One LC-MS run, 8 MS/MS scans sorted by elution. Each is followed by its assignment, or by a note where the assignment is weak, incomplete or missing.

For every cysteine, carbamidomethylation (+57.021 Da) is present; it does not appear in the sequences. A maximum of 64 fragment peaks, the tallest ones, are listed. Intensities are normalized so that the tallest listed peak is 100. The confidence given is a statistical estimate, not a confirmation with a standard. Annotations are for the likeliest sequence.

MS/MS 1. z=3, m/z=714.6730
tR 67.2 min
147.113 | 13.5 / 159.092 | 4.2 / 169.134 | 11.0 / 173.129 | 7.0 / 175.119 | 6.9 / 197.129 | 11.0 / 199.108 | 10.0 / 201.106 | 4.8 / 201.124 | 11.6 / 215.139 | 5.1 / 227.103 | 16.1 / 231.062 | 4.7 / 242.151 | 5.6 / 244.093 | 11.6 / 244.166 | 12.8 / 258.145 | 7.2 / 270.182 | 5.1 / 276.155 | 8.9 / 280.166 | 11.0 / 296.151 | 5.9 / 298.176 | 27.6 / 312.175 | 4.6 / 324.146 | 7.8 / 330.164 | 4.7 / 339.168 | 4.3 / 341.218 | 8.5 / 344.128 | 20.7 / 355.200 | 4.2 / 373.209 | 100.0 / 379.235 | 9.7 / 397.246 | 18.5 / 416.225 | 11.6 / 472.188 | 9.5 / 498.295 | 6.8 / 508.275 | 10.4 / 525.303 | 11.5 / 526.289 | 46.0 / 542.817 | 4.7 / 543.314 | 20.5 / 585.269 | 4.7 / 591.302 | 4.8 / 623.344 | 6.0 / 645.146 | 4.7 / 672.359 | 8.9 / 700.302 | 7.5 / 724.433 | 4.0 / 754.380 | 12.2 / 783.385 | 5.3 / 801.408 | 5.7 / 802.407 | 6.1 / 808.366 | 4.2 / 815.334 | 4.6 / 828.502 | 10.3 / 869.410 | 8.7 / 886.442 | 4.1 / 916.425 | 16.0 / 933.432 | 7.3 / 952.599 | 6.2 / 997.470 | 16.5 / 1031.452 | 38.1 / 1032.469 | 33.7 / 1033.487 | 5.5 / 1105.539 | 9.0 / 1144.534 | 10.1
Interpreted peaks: y1 147.113, y2 276.155, y3 373.209, y5 543.314, y6 672.359, y7 801.408, y8 916.425, y9 1031.452, y10 1144.534, y14++ 808.366, b2 197.129, b3 298.176, b4 397.246, b5 526.289, b6 623.344, b7 754.380, b8 869.410, b9 997.470, y2-H2O 258.145, y3-H2O 355.200, y5-H2O 525.303, y7-H2O 783.385, b3-H2O 280.166, b4-H2O 379.235, b5-H2O 508.275, a2 169.134, a3 270.182, a5 498.295, internal VT-CO 173.129, internal EP-CO 199.108, internal VT 201.124, internal EP 227.103, internal DD 231.062, internal QL 242.151, internal DQ 244.093, internal TVE 330.164, internal PMD 344.128, internal PMDQ 472.188, internal PMDQL 585.269, internal PMDQLD 700.302, y7 isotope 802.407
Interpretation: PVTVEPMDQLDDEEGLPEK via the M+1 peak 90%
Modifications: none; Elemental formula: C91H145N21O36S; Bonds covered: 16 of 18

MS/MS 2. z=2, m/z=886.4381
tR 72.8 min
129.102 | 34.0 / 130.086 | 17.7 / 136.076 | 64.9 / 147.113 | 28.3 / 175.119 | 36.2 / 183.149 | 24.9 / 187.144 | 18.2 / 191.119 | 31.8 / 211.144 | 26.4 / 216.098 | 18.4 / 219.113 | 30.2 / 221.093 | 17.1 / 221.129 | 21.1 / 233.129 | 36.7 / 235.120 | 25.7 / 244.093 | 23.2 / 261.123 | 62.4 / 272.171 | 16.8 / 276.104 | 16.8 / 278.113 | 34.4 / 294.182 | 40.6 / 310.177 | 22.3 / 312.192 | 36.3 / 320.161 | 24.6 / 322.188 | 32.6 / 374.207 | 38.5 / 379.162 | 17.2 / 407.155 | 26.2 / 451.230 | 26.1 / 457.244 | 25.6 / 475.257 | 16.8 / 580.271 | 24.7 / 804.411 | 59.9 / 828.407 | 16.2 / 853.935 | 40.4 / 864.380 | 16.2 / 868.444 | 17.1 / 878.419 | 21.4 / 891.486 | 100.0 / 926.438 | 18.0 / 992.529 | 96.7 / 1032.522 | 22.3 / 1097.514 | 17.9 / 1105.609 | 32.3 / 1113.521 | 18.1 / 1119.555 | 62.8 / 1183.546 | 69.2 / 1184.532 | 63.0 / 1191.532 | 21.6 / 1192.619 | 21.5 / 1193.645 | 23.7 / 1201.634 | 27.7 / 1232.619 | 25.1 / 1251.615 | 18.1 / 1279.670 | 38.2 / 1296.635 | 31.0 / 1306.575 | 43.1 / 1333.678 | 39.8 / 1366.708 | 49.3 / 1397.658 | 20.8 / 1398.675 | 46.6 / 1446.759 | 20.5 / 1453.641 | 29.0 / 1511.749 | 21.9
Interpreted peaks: y1 175.119, y2 322.188, y3 451.230, y4 580.271, y9 1183.546, y10 1296.635, y11 1397.658, y13++ 804.411, b2 261.123, b3 374.207, b4 475.257, y11-CH4SO 1333.678, y12-CH4SO 1446.759, b4-H2O 457.244, a2 233.129, internal PLT-H2O 294.182, internal PLT 312.192, imm(Y) 136.076
Interpretation: YPLTISQM[Oxidation]QIEEFR via the M+1 peak 85% or something else 15%
Modifications: oxidation on M8; Elemental formula: C79H123N19O25S; Bonds covered: 9 of 13; Species: Mus musculus

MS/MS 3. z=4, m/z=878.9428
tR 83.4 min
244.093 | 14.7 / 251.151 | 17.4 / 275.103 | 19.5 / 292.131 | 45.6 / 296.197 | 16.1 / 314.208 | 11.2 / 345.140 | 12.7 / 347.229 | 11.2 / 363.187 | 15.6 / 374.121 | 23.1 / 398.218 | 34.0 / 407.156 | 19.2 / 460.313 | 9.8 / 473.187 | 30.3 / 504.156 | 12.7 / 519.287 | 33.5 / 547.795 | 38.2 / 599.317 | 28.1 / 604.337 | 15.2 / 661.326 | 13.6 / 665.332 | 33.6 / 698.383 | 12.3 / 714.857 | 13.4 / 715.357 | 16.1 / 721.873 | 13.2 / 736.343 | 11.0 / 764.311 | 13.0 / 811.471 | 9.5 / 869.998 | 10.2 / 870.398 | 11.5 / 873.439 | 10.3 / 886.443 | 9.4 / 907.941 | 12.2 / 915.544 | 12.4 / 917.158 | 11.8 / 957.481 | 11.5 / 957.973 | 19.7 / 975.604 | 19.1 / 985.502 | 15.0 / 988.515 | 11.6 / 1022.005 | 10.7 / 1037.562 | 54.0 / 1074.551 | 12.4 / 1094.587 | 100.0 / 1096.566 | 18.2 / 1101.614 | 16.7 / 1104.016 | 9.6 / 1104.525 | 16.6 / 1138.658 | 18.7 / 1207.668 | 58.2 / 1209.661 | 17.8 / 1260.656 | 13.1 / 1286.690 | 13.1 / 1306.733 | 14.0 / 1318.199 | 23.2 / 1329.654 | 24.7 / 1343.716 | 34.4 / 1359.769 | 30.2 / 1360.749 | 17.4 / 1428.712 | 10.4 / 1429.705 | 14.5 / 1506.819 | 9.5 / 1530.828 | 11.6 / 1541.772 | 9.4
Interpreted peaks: y3 363.187, y5 599.317, y6 698.383, y7 811.471, y9 1037.562, y9++ 519.287, y10 1094.587, y10++ 547.795, y11 1207.668, y11++ 604.337, y12 1306.733, y18++ 988.515, y25+++ 917.158, y29+++ 1074.551, b2 292.131, b3 407.156, b6 764.311, b19++ 1104.016, b2-NH3 275.103, internal QD 244.093, internal HI 251.151, internal DEE 374.121, internal DEEV 473.187, b19++ isotope 1104.525
Interpretation: YQDEEVLPPEHISPQVTN[Deamidated]EVLGPELVHVSEK 40% or YQDEEVLPPEHISPQ[Deamidated]VTNEVLGPELVHVSEK 35% or something else 25%
Localization is not certain.

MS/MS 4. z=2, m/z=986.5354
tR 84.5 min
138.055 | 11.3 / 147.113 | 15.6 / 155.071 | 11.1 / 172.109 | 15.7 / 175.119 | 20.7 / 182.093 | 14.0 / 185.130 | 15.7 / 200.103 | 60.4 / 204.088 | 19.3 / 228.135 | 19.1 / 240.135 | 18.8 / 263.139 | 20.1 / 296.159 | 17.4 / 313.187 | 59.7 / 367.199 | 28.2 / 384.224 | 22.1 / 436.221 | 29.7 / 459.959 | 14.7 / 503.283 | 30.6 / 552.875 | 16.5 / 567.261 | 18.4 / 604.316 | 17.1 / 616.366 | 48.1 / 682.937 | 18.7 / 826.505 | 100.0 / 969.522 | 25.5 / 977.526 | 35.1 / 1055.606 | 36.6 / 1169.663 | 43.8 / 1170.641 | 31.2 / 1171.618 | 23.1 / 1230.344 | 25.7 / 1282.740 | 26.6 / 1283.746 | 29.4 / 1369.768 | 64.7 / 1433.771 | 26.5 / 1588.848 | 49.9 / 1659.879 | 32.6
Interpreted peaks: y1 147.113, y4 503.283, y5 616.366, y7 826.505, y9 1055.606, y10 1169.663, y11 1282.740, y12 1369.768, b2 200.103, b3 313.187, b4 384.224, b2-H2O 182.093, b3-NH3 296.159, b4-NH3 367.199, a2 172.109, prec-NH3++ 977.526, internal AL 185.130, internal LN 228.135, y11 isotope 1283.746
Interpretation: QALASMSLNTQPILNLEK via the M+1 peak 55% or something else 45%

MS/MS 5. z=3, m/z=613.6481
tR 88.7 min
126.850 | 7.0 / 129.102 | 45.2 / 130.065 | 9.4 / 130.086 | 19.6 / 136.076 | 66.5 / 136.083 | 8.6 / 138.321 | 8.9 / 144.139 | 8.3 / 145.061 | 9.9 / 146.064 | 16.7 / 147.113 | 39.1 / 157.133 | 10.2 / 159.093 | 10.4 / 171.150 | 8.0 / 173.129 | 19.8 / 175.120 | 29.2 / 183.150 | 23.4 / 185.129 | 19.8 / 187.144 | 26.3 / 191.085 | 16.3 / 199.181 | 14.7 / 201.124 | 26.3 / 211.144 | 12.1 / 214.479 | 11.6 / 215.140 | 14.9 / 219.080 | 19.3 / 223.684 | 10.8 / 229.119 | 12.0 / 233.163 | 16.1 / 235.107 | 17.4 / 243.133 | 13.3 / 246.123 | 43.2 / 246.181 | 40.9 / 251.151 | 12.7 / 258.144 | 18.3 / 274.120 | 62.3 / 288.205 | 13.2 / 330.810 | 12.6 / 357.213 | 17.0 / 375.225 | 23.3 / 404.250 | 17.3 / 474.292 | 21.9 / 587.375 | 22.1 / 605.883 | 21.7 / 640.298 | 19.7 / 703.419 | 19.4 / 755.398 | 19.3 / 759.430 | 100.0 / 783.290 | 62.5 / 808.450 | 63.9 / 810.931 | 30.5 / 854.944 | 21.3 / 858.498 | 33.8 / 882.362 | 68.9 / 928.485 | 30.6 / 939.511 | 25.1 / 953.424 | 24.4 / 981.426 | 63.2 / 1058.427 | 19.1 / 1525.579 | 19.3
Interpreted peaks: y1 147.113, y2 246.181, y3 375.225, y4 474.292, y5 587.375, y7 759.430, y8 858.498, y15++ 810.931, b2 219.080, b7 783.290, b8 882.362, b9 981.426, y1-H2O 129.102, y1-NH3 130.086, y3-H2O 357.213, a2 191.085
Interpretation: MSINAEDVVVGDLVEVK + a sodium ion in place of a proton (+21.982 Da) (site open) 90%
Species: Mus musculus

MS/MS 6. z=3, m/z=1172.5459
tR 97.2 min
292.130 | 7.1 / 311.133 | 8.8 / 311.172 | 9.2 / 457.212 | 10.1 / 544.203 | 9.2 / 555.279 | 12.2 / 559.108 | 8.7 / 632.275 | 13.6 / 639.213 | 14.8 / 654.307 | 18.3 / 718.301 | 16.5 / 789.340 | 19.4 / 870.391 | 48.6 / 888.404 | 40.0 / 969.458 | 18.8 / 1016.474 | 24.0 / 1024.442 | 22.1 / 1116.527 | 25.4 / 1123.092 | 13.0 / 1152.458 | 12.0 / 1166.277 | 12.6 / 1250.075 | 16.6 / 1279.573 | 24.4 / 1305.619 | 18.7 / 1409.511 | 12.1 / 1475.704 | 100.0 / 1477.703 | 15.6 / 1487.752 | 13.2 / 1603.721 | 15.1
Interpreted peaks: y6 654.307, y8 870.391, y9 969.458, y10 1116.527, y11 1279.573, y13 1475.704, y21++ 1250.075, b7 718.301, b8 789.340, b9 888.404, b10 1016.474, internal YQ 292.130, internal PDTAAV 555.279
Interpretation: AFDPDTAAVQPYQDQTYQPVYFVSESFSDAK via the M+1 peak 90%
Modifications: none; Elemental formula: C160H224N36O54; Bonds covered: 10 of 30; Species: Mus musculus

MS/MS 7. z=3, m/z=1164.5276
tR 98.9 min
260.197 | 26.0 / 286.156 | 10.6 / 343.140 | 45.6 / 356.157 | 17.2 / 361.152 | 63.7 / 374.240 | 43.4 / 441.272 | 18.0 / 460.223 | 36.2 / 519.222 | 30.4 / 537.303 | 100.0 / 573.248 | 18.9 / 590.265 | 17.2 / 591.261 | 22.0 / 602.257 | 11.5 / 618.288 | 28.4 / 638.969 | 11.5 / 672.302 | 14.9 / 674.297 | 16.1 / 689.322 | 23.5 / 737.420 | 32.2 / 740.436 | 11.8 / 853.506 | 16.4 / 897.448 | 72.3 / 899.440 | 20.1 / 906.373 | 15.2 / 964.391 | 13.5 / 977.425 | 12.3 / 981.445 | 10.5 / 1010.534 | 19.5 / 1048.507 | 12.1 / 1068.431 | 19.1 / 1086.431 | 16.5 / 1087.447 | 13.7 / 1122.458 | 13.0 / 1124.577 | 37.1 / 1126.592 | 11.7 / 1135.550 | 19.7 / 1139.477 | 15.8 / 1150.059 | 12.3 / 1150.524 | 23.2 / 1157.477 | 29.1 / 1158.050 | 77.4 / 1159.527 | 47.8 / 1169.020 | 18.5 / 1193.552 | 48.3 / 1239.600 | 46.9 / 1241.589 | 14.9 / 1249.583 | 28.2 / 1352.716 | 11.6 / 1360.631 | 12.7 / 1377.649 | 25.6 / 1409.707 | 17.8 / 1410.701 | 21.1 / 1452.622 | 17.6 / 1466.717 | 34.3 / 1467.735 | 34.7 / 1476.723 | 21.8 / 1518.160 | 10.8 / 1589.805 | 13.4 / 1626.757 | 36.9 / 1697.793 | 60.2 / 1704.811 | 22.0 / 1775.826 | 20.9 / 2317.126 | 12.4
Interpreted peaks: y2 260.197, y3 374.240, y4 537.303, y6 737.420, y7 897.448, b3 361.152, b4 460.223, b5 591.261, b9 1086.431, b10 1157.477, b3-H2O 343.140, b5-H2O 573.248, b6-H2O 674.297, b9-H2O 1068.431, b10-H2O 1139.477, internal PSGN 356.157
Interpretation: SSWVMTCAYAPSGNFVACGGLDN[Deamidated]M[Oxidation]CSIYNLK via the M+1 peak 50% or SSWVMTCAYAPSGNFVACGGLDNM[Oxidation]CSIYNLK via the M+2 peak 35% or something else 15%
A deamidated peptide is hard to tell from a heavier isotope of the unmodified one.
Species: Mus musculus

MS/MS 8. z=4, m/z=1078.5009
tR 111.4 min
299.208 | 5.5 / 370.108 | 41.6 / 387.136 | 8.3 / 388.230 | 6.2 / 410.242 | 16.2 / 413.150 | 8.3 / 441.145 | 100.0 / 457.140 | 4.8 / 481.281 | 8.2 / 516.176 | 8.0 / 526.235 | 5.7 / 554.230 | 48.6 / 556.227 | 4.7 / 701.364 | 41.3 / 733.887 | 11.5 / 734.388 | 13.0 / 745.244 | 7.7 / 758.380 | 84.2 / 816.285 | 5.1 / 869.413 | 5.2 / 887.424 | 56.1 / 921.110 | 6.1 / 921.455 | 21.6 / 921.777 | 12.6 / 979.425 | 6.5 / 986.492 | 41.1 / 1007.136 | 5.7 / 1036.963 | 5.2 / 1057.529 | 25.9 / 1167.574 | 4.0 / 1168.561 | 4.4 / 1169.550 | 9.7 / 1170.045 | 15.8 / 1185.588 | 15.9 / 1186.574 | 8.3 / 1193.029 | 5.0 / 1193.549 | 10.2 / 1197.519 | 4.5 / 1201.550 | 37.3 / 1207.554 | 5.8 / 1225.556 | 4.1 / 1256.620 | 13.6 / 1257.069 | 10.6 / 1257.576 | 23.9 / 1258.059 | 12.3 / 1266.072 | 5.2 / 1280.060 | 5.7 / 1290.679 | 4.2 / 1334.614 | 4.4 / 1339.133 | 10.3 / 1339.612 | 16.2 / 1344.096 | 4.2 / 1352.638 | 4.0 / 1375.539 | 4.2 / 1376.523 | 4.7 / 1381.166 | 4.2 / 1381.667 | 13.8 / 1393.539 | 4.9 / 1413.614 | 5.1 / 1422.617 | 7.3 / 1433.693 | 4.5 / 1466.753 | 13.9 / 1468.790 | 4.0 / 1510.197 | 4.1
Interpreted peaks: y3 388.230, y6 701.364, y7 758.380, y8 887.424, y9 986.492, y10 1057.529, y11 1185.588, y12 1256.620, y14 1466.753, y14++ 733.887, b12 1393.539, b25++ 1422.617, y8-H2O 869.413, y11-H2O 1167.574, y11-NH3 1168.561, b3-H2O 387.136, b4-H2O 516.176, b6-H2O 745.244, b7-H2O 816.285, b12-H2O 1375.539, b12-NH3 1376.523, b25-H2O++ 1413.614, internal PLAQ 410.242, internal PLAQA 481.281, y14++ isotope 734.388
Interpretation: EM[Oxidation]QENDASMQNVVFDYLHATAFQGTPLAQAVEGPSENVR via the M+1 peak 80% or EM[Oxidation]QENDASMQNVVFDYLHATAFQ[Deamidated]GTPLAQAVEGPSENVR 5% or something else 15%
A deamidated peptide is hard to tell from a heavier isotope of the unmodified one.
Species: Mus musculus

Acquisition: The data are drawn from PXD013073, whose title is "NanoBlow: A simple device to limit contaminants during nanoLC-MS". The origin of the sample is Mus musculus. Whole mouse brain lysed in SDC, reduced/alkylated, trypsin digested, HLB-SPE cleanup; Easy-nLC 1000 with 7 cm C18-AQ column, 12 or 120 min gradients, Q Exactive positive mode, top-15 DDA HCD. The sample: material: brain tryptic digest; dose: 100 ng peptide injected. Digest: trypsin. The mass spectrometer used was Q Exactive, with HCD as the fragmentation method.